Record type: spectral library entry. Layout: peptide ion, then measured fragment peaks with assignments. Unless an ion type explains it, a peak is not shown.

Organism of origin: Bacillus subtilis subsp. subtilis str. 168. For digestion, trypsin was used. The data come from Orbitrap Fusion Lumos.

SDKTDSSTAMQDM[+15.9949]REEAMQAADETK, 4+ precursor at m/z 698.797
248.160|149 [y2];
260.106|92 [internal MQ];
372.679|104 [y7-H2O^2];
381.685|70 [y7^2];
402.673|49 [b8-H2O^2];
438.191|117 [b9-H2O^2];
482.723|73 [y9^2];
492.230|162 [y4];
512.715|47 [b10^2];
563.267|480 [y5];
576.746|139 [b11^2];
610.248|221 [b16^3];
633.929|491 [b17^3];
634.304|778 [y6];
677.610|143 [b18^3];
689.813|93 [y12^2];
691.295|86 [y18^3];
694.540|102 [p-NH3^4];
694.791|118 [p-NH3^4 M+1];
720.295|130 [b19^3];
720.628|198 [b19^3 M+1];
721.296|161 [b7];
743.973|435 [b20^3];
744.350|80 [y7-H2O];
745.336|200 [y7-NH3];
762.363|603 [y7];
763.330|95 [y13^2];
804.337|117 [b8-H2O];
820.848|189 [y14^2];
821.349|251 [y22^3];
852.877|54 [y15-CH4SO^2];
884.877|369 [y15^2];
893.389|342 [b9];
914.872|265 [b16^2];
941.382|61 [b17-H2O^2];
941.879|149 [b17-NH3^2];
950.390|999 [b17^2];
964.441|133 [y9];
985.913|122 [y17^2];
1015.908|223 [b18^2];
1079.938|113 [b19^2]
Conf.: 0.99